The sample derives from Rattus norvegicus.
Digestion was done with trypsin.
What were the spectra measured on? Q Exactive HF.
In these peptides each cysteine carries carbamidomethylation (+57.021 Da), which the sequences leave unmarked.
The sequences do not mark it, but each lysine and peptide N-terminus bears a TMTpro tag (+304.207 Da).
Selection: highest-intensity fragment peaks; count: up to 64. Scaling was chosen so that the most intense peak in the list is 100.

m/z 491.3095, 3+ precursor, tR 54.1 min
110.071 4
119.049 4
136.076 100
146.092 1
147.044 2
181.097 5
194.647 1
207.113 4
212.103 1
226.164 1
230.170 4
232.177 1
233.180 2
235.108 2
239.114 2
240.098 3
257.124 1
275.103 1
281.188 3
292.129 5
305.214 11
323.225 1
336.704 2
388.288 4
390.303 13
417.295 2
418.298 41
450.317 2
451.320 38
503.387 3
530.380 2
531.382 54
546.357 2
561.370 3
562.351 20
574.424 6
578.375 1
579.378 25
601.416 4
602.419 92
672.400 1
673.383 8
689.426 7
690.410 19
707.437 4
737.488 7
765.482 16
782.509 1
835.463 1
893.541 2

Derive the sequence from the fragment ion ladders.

From precursor m/z 491.3095 and charge 3+, the neutral mass comes to 1470.907 Da.

In the y series, reading runs from the C-terminus and begins at water plus a proton (19.018):
y1 451.320: +432.302 = K(+304.21)
y2 579.378: +128.058 = Q
y3 707.437: +128.059 = Q
The last y ion falls 764.48 short of MH+, which corresponds to an unassigned stretch

The b series is read from the N-terminus and starts from a proton (1.007):
b1 418.298: +417.291 = L/I with the terminal +304.21
b2 531.382: +113.084 = L/I
b3 602.419: +71.037 = A
b4 765.482: +163.063 = Y
b5 893.541: +128.059 = Q
What is left from the last b ion to MH+ less water: 560.36 = a gap that fits K(+304.21) + Q (order open)

Result: IIAYQQK, 1470.906 Da (calculated). These steps cannot tell L from I.

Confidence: 99%
Fragment matches: 451.32 y1, 226.16 y1^2+, 579.38 y2, 707.44 y3, 418.30 b1, 531.38 b2, 602.42 b3, 765.48 b4, 893.54 b5, 561.37 y2-H2O, 562.35 y2-NH3, 689.43 y3-H2O, 690.41 y3-NH3, 390.30 a1, 503.39 a2, 574.42 a3, 737.49 a4, 207.11 int(AY-CO), 235.11 int(AY), 257.12 int(QQ), 292.13 int(YQ), 136.08 imm Y, 305.21 intact tag